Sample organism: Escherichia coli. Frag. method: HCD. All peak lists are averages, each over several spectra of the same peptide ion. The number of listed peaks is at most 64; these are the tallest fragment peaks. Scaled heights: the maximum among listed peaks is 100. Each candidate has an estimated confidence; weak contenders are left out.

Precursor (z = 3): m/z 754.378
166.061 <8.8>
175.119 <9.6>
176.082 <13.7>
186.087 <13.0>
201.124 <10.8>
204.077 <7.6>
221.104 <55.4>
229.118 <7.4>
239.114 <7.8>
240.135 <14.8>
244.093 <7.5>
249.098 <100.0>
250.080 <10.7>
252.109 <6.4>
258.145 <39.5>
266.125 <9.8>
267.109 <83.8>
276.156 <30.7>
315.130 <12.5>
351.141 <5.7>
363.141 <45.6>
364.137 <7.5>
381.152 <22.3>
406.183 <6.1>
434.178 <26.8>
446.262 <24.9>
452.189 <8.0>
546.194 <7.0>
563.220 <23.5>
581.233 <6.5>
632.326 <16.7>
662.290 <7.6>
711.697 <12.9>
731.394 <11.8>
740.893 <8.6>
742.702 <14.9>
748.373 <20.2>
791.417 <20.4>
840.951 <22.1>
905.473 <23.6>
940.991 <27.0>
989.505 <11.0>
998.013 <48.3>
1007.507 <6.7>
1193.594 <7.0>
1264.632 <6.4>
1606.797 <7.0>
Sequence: EHNAEVTGFIRFEVGEGIEK
Estimated confidence: firm
Modifications: none
Matched intensity: 76%
Bonds covered: 11 of 19
Taxon: Escherichia coli
Peak identities:
y2 +EK 276.156
y4 +GI 446.262
y6 +GE 632.326
y7 +V 731.394
y9 +FE 1007.507
y13(2+) 740.893
y14(2+) +T 791.417
y15(2+) +V 840.951
y16(2+) +E 905.473
y17(2+) +A 940.991
y18(2+) +N 998.013
b2 +EH 267.109
b3 +N 381.152
b4 +A 452.189
b5 +E 581.233
y2-H2O 258.145
b2-H2O 249.098
b3-H2O 363.141
b4-H2O 434.178
b5-H2O 563.220
b6-H2O 662.290
a2 239.114
parent-H2O(3+) 748.373
int. NA 186.087
int. VT 201.124
int. EV 229.118
int. GEG 244.093
int. HN 252.109
int. NAE 315.130